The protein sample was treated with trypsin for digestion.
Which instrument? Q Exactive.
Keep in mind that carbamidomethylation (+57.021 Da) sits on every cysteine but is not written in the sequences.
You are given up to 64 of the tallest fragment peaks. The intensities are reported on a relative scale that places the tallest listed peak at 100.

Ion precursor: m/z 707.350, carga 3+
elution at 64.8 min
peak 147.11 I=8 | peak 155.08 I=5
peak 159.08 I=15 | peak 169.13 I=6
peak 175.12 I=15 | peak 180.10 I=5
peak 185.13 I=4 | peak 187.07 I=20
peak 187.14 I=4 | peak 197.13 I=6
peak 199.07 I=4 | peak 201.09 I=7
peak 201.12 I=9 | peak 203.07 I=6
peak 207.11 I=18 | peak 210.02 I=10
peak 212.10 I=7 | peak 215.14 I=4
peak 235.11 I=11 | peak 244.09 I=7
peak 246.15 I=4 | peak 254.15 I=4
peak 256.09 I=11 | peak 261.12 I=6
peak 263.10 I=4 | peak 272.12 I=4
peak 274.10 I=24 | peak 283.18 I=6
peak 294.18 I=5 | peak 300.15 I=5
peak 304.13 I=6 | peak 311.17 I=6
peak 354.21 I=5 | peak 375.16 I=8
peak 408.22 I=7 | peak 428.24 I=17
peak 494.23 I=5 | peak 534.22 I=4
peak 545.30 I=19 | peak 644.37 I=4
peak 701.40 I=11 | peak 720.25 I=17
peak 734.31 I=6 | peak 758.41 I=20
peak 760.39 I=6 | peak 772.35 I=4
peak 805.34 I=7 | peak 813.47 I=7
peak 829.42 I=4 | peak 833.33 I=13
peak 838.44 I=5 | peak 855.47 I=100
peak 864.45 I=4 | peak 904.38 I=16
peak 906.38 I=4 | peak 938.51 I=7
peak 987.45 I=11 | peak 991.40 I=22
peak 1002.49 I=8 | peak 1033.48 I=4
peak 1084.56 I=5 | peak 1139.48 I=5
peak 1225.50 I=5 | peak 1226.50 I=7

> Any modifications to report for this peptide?
Yes. Modification(s): oxidation on M5 and oxidation on M12.

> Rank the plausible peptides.
SDALM(+15.99)AEAVTLM(+15.99)PGGVSSPVR (99%)

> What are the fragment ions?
{"internal-PG": 155.08, "internal-DA-CO": 159.08, "internal-PV-CO": 169.13, "y1": 175.12, "internal-AL": 185.13, "internal-DA": 187.07, "internal-TL-CO": 187.14, "internal-PV": 197.13, "internal-AE": 201.09, "internal-VT": 201.12, "b2": 203.07, "internal-PGG": 212.10, "internal-TL": 215.14, "b3-H2O": 256.09, "internal-LM(+15.99)": 261.12, "internal-AEA": 272.12, "b3": 274.10, "internal-DAL": 300.15, "internal-PGGV": 311.17, "y3-NH3": 354.21, "y9++": 428.24, "b5": 534.22, "y5": 545.30, "y6": 644.37, "y7": 701.40, "b7": 734.31, "y8": 758.41, "b8": 805.34, "y9-NH3": 838.44, "y9": 855.47, "y10-CH4SO": 938.51, "b10-H2O": 987.45, "y10": 1002.49}

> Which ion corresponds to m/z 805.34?
m/z 805.34 is identified as b8, representing the first 8 residues (SDALMAEA), charge 1+.

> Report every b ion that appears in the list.
b2, b3, b5, b7 and b8.